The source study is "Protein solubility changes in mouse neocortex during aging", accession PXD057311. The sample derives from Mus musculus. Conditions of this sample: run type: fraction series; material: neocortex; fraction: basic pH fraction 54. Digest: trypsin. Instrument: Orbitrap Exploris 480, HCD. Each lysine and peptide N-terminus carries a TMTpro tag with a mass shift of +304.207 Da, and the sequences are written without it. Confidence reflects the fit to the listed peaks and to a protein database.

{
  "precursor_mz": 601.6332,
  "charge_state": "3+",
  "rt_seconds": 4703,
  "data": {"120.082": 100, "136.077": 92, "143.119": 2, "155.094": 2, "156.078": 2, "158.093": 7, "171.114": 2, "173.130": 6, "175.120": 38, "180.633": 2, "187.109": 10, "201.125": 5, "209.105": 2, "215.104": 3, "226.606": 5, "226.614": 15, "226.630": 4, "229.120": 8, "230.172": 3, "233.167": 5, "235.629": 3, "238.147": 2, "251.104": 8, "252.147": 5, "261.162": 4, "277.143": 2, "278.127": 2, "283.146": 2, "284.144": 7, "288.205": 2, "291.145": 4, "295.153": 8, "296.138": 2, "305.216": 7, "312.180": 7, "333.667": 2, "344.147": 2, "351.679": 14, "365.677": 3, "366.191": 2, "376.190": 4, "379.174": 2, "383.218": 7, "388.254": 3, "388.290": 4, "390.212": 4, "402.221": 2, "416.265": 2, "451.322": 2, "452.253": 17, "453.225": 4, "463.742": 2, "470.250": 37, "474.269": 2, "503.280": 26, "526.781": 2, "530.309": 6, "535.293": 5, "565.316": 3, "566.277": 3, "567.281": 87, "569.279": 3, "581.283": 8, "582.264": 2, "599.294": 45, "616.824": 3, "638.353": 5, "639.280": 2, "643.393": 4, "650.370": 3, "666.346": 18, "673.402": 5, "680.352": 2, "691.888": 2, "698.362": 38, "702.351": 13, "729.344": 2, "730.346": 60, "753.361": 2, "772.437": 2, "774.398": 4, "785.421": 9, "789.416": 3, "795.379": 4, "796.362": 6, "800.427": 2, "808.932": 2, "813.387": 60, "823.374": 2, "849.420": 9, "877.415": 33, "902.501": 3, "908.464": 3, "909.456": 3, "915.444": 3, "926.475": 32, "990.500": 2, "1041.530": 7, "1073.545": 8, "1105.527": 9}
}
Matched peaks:
immonium F: 120.082
immonium Y: 136.077
y1-NH3: 158.093
y1: 175.120
internal DV-CO: 187.109
internal LD-CO: 201.125
internal AH: 209.105
internal DV: 215.104
internal LD: 229.120
internal FL-CO: 233.167
y4^2+: 235.629
internal FL: 261.162
internal SAH-H2O: 278.127
y5-H2O^2+: 291.145
y2-NH3: 295.153
internal SAH: 296.138
whole tag: 305.216
y2: 312.180
internal DVE: 344.147
y3-NH3: 366.191
internal FLD: 376.190
y3: 383.218
b1: 452.253
y4-NH3: 453.225
y8^2+: 463.742
y4: 470.250
b2-CH4SO: 503.280
b2: 567.281
y5-H2O: 581.283
y5-NH3: 582.264
y5: 599.294
b3-CH4SO: 666.346
y6-H2O: 680.352
y6: 698.362
a3: 702.351
b3: 730.346
y7-H2O: 795.379
y7-NH3: 796.362
y7: 813.387
a4: 849.420
b4: 877.415
y8-H2O: 908.464
y8-NH3: 909.456
y8: 926.475
b5: 990.500
b6-CH4SO: 1041.530
y9: 1073.545
b6: 1105.527
Peptide: M(ox)DYFLDVESAHR (0.99)
Modified residues: oxidation on M1
Theoretical neutral mass: 1801.8630 Da
Mass error: +8.2 ppm
Bond coverage: 11 of 11
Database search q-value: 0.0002
From protein: Phosphatase and actin regulator 1 (Phactr1, Q2M3X8)
Protein's organism: Mus musculus
Observed mass: 1801.878 Da
Order taken from the database: none